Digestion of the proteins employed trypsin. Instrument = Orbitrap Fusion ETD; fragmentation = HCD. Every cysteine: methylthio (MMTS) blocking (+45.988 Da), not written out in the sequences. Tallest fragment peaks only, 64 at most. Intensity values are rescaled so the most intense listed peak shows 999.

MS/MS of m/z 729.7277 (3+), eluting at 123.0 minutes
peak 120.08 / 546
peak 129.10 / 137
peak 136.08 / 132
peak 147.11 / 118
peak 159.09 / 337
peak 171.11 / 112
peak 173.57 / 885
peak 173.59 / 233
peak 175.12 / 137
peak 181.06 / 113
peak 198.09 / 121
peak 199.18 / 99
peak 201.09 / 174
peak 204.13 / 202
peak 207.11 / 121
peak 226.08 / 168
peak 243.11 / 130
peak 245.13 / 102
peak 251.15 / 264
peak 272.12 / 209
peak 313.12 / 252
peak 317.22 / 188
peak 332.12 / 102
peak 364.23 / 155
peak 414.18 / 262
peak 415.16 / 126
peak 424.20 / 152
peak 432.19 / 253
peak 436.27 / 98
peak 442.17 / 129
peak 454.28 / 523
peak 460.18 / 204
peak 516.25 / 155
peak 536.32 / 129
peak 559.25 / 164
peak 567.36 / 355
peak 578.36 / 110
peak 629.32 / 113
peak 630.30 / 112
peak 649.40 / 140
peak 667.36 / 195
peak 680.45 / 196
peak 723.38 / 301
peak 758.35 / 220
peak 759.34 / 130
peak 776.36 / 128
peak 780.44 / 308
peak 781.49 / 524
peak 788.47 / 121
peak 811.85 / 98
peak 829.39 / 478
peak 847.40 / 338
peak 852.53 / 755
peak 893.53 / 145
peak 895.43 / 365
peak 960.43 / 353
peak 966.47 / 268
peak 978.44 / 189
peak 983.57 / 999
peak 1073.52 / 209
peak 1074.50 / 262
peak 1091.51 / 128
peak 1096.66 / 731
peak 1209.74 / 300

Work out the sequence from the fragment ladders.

The precursor ion (m/z 729.7277, charge 3+) has a neutral mass of 2186.161 Da.

y series (read from the C-terminus; start 19.018, water plus a proton):
y1 147.11: +128.09 = K
y2 204.13: +57.02 = G
y3 317.22: +113.09 = L/I
y4 454.28: +137.06 = H
y5 567.36: +113.08 = L/I
y6 680.45: +113.09 = L/I
y7 781.49: +101.04 = T
y8 852.53: +71.04 = A
y9 983.57: +131.04 = M
y10 1096.66: +113.09 = L/I
y11 1209.74: +113.08 = L/I
Remaining mass between the last y ion and MH+: 977.43 = an open gap

b ladder, starting at 1.007 for a proton, read from the N-terminus:
b2 243.11: +242.10 = perhaps N + Q (order unknown)
b? 776.36: +533.25 = an open gap
b? 847.40: +71.04 = A
b? 978.44: +131.04 = M
b? 1091.51: +113.07 = L/I

Together the steps give [gap 242.10][gap 533.25]AMLLMATLLHLGK, with each open stretch written as its mass. Leu and Ile weigh the same, so both are written L.

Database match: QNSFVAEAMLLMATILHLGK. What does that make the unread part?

242.10 Da is QN, whose residues add up to 242.102.
533.25 Da is SFVAE, whose residues add up to 533.249.
The whole peptide comes to 2186.159 Da, against 2186.161 measured.

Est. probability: 0.99
Interpreted peaks:
147.11	y1 +K
204.13	y2 +G
317.22	y3 +L
454.28	y4 +H
567.36	y5 +L
680.45	y6 +I
781.49	y7 +T
852.53	y8 +A
983.57	y9 +M
1096.66	y10 +L
1209.74	y11 +L
243.11	b2 +QN
776.36	b7
847.40	b8 +A
978.44	b9 +M
1091.51	b10 +L
129.10	y1-H2O
436.27	y4-H2O
226.08	b2-NH3
313.12	b3-NH3
460.18	b4-NH3
559.25	b5-NH3
758.35	b7-H2O
829.39	b8-H2O
960.43	b9-H2O
1073.52	b10-H2O
1074.50	b10-NH3
171.11	internal VA
201.09	internal AE
245.13	internal ML
251.15	internal LH
272.12	internal AEA
364.23	internal ILH
120.08	F immonium